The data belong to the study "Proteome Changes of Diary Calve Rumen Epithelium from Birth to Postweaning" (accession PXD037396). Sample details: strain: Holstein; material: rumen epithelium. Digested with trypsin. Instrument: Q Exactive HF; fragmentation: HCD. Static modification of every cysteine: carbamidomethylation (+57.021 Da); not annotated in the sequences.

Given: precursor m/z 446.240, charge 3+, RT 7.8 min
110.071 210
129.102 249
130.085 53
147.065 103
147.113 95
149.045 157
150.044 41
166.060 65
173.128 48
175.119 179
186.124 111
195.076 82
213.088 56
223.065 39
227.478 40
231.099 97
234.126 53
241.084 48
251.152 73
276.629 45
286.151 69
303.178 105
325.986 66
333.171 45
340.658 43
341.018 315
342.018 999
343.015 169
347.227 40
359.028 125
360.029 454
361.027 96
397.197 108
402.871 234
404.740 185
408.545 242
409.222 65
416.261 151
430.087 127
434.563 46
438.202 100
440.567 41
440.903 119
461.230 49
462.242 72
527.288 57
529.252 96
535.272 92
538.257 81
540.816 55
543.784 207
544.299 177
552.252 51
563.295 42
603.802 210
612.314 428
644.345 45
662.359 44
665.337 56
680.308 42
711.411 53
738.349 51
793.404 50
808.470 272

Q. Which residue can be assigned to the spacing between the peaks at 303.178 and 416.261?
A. With a residue mass of 113.084, leucine or isoleucine (L/I) matches the gap of 113.083.

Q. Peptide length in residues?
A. 10 amino acid residues.

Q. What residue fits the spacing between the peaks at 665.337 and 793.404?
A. The gap comes to 128.067. The residue that fits is glutamine (Q), residue mass 128.059.

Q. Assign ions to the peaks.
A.
- 110.07: immonium H
- 175.12: y1
- 251.15: b2
- 286.15: y2-NH3
- 303.18: y2
- 333.17: b5(2+)
- 397.20: b6(2+)
- 408.55: y9(3+)
- 416.26: y3
- 440.57: precursor-NH3(3+)
- 461.23: b7(2+)
- 527.29: y4-NH3
- 535.27: y8-NH3(2+)
- 543.78: y8(2+)
- 552.25: HREE internal
- 603.80: y9-NH3(2+)
- 612.31: y9(2+)
- 665.34: b5
- 793.40: b6

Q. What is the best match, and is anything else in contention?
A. LHREEQQLQR, very strong